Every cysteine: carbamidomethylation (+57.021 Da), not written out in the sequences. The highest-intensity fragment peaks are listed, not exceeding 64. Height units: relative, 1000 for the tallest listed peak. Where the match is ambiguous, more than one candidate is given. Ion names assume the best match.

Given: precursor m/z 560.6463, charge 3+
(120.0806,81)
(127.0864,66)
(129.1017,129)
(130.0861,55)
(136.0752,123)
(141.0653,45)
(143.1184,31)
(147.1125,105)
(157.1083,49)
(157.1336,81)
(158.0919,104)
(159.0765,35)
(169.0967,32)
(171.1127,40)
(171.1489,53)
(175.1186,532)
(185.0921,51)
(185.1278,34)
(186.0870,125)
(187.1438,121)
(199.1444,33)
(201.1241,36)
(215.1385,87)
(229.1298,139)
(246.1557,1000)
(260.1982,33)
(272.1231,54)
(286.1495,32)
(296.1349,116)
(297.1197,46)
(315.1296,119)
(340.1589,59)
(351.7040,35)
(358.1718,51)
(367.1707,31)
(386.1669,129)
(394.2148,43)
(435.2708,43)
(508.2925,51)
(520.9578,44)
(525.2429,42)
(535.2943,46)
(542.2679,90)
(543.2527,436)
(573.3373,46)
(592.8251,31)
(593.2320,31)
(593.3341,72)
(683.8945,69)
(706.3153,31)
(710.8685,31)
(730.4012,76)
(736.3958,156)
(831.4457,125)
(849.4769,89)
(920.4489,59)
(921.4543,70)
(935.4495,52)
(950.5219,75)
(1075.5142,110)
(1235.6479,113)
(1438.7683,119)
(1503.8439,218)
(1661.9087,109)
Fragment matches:
- 1503.8439: y13-H2O+
- 736.3958: y6+
- 129.1017: y1-H2O+
- 831.4457: b8+
- 136.0752: imm(Y)
- 296.1349: b3+
- 1235.6479: b11+
- 147.1125: y1+
- 849.4769: y7+
- 730.4012: b7+
- 950.5219: y8+
- 593.3341: b6+
- 683.8945: y12-H2O++
- 130.0861: y1-NH3+
- 573.3373: y5+
- 535.2943: y9-H2O++
- 141.0653: b2-H2O+
- 435.2708: internal HALL
- 159.0765: b2+
- 260.1982: y2+
- 367.1707: b4+
- 710.8685: b13++
Ranking:
  TGHALLHTLYQANLK	very high
Chemical formula: C76H122N22O21
Monoisotopic mass: 1678.9155 Da
Intensity explained: 29%
Bond coverage: 11 of 14
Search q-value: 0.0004

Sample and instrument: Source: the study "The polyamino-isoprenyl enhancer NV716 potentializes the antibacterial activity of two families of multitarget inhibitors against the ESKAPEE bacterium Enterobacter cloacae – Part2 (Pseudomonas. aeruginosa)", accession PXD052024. The specimen is from Pseudomonas aeruginosa BWHPSA046. Sample conditions: strain: PAO1; material: total cell lysate; extract: streptavidin enrichment of desthiobiotin-clicked proteins. Proteins were digested with trypsin. Note that the instrument was Q Exactive Plus. Processing: isotope clusters collapsed and converted to charge 1; other peaks left as measured.